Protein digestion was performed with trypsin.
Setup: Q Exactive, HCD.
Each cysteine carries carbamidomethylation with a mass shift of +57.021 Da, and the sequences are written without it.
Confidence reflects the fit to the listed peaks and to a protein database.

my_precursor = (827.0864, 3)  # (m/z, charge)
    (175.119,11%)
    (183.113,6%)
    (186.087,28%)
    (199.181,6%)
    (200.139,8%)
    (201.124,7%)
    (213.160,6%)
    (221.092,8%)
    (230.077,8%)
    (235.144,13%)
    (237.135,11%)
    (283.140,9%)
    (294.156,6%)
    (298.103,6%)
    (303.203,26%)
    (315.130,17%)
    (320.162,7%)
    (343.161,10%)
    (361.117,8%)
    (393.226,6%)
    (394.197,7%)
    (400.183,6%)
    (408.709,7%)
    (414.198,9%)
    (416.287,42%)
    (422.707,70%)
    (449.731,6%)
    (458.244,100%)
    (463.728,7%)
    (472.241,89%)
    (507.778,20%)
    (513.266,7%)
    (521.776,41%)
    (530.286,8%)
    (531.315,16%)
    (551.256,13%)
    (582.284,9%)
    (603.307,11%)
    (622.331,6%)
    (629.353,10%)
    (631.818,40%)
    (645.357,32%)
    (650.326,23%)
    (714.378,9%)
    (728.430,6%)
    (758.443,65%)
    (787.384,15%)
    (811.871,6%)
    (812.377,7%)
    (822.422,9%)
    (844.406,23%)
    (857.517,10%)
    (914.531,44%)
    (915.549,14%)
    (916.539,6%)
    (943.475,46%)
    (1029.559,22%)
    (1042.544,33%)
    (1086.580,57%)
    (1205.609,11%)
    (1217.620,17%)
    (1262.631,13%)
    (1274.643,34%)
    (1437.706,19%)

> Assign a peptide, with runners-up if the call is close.
GQEVHVHGVVYGMGDGVLNDLGVK
Chance of being right: 0.99

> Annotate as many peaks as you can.
186.087: b2+
213.160: int(VL)
221.092: int(YG)
230.077: int(ND)
237.135: int(VH)
294.156: int(VHG)
298.103: b3-NH3+
303.203: y3+
315.130: b3+
320.162: int(VYG)
343.161: int(LND)
361.117: int(GMGD)
393.226: int(VHGV)
394.197: b7++
400.183: int(NDLG)
414.198: b4+
416.287: y4+
422.707: b8++
463.728: b9-NH3++
472.241: b9++
513.266: b10-NH3++
521.776: b10++
531.315: y5+
551.256: b5+
603.307: b11++
622.331: a6+
631.818: b12++
645.357: y6+
650.326: b6+
758.443: y7+
787.384: b7+
811.871: b16++
812.377: b16++ M+1
844.406: b8+
857.517: y8+
914.531: y9+
943.475: b9+
1029.559: y10+
1042.544: b10+
1086.580: y11+
1205.609: b11+
1217.620: y12+
1262.631: b12+
1274.643: y13+
1437.706: y14+

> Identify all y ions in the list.
y3, y4, y5, y6, y7, y8, y9, y10, y11, y12, y13 and y14.

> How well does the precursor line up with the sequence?
We calculate m/z 827.0848, so the error is +1.9 ppm.